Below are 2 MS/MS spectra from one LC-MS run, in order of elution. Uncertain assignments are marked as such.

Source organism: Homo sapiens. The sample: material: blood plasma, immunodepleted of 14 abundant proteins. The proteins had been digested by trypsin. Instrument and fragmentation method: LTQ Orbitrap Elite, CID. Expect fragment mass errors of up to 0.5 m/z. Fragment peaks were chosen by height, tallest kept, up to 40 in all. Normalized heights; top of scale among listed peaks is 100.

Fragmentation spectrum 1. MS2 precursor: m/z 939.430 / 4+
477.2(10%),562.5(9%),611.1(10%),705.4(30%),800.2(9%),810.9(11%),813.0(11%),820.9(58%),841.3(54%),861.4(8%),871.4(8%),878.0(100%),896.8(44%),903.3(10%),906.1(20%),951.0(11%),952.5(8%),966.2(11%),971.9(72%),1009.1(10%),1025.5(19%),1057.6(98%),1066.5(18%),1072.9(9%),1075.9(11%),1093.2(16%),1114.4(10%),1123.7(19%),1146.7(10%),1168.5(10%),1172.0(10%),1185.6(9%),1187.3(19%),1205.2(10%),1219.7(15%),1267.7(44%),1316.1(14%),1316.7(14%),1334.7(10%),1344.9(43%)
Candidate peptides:
1. DHSHGPPLPQGPPPLLPM[Oxidation]SC[Carbamidomethyl]SSC[Carbamidomethyl]QHATFGTN[Deamidated]GAQR isolated at M+1 | 25%
Measured neutral mass: 3753.691 Da (M+1 peak)
What each peak is:
b4	477.2
b11^2	562.5
b12^2	611.1
y19^3	705.4
b16^2	820.9
b8	841.3
y24^3	878.0
y25^3	896.8
y9	952.5
y27^3	971.9
y18^2	1009.1
y19^2	1057.6
b10 or b20^2	1066.5
y20^2	1114.4
b11	1123.7
y23^2	1267.7
y24^2	1316.1
y25^2	1344.9

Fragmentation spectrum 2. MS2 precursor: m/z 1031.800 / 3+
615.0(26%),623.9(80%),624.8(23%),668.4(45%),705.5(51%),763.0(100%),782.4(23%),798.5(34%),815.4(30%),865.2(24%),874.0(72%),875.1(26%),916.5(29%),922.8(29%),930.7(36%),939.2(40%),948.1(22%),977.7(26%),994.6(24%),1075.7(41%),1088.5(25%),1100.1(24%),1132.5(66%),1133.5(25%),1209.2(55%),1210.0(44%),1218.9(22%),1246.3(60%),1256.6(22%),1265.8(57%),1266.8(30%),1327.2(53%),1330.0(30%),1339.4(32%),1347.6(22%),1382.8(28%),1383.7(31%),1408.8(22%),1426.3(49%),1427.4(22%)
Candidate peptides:
1. ELSSFIDKGQELC[Trioxidation]ADYSENTFTEYKK | 85%
Intensity explained: 55%
Cleavages seen: 14 of 25
Measured neutral mass: 3092.378 Da
What each peak is:
y10^2	623.9
y5	668.4
y11^2	705.5
y12^2	763.0
y13^2	798.5
y6	815.4
y14^2	874.0
y7	916.5
y15^2	930.7
b10-17	1088.5
y20^2	1209.2
y10	1246.3
y21-18^2	1256.6
y21^2	1265.8
y22^2	1339.4
b12	1347.6
y23^2	1382.8
y24^2	1426.3